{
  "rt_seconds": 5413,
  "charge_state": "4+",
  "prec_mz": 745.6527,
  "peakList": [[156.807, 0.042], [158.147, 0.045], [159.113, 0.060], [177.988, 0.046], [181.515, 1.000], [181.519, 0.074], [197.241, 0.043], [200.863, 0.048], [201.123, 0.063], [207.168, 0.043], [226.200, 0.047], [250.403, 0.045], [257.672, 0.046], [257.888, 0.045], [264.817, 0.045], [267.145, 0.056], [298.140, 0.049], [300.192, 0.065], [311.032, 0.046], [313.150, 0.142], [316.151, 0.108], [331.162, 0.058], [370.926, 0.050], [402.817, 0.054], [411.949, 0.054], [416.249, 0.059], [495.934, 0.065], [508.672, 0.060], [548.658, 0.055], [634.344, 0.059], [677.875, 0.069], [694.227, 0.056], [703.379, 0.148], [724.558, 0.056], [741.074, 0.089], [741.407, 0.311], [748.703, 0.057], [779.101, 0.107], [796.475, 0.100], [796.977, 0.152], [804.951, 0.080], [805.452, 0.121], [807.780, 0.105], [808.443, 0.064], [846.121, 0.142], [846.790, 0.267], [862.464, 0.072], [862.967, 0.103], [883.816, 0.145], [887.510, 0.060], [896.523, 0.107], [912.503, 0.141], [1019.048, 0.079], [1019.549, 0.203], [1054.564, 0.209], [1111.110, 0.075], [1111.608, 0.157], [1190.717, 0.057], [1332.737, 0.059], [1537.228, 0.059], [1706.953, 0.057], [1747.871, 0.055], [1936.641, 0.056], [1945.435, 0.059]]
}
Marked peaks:
804.951 → y15++
1019.048 → y19++
1054.564 → y20++
703.379 → y20+++
1111.110 → y21++
741.074 → y21+++
807.780 → y23+++
883.816 → y25+++
331.162 → b4
313.150 → b4-H2O
298.140 → int. LDS-H2O
300.192 → int. SVL
316.151 → int. LDS
805.452 → y15++ 13C
1111.608 → y21++ 13C
Likeliest peptide: GSSVLDSLLADVVDLAAHPTRAEFAVLGR
Confidence: high, 90%
Elemental formula: C131H215N37O42 | Theoretical neutral mass: 2978.5825 Da | Bond coverage: 6 of 28 | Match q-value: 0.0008 | Measured neutral mass: 2978.582 Da | Order not fixed by the main ion series: G1-V4, L5-D6, S7-L8, D11-D14, L15-R29

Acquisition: Species: Chlamydomonas reinhardtii. Experimental condition: strain: CC-4422 (dhc1b-3, mt+); genotype: dhc1b-3 temperature-sensitive dynein-2 heavy chain mutant; material: cilia; treatment: 34 °C for 10 hours, in situ DSSO cross-linking; medium: Tris-acetate-phosphate (TAP); extract: DSSO cross-linked peptides, size exclusion chromatography fraction; fraction: SEC B2. Digestion was done with trypsin. The mass spectrometer used for acquisition was Orbitrap Eclipse.